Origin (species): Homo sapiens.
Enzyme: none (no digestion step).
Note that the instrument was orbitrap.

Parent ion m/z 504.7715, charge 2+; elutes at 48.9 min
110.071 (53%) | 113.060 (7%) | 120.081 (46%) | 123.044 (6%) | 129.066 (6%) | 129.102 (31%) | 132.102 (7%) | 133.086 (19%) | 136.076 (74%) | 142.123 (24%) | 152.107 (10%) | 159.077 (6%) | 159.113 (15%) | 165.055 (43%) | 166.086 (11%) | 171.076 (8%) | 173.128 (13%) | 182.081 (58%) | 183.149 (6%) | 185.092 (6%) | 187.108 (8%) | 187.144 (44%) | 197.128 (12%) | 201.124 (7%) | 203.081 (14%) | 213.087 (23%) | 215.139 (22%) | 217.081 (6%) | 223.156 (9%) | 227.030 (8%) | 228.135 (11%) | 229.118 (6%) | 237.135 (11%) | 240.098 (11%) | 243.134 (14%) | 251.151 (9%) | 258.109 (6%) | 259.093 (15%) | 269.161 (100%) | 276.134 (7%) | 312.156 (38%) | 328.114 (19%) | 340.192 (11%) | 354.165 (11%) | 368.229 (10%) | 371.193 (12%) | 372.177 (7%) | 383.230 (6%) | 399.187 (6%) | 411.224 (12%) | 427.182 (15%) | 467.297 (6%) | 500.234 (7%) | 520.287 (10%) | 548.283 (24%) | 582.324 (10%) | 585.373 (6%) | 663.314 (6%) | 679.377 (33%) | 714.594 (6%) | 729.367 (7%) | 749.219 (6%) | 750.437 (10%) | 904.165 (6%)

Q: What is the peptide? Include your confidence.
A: ITDPDVVHI (confidence 0.99)

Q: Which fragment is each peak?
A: y2 at 269.161 | H immonium at 110.071 | a2 at 187.144 | b3-H2O at 312.156 | y6 at 679.377 | int(PDVVH) at 548.283 | b2 at 215.139 | int(DPD) at 328.114 | int(DPDV) at 427.182 | b2-H2O at 197.128 | int(PDVV) at 411.224 | y6++ at 340.192 | y5 at 582.324 | y3 at 368.229 | y2-H2O at 251.151 | y1 at 132.102 | y4 at 467.297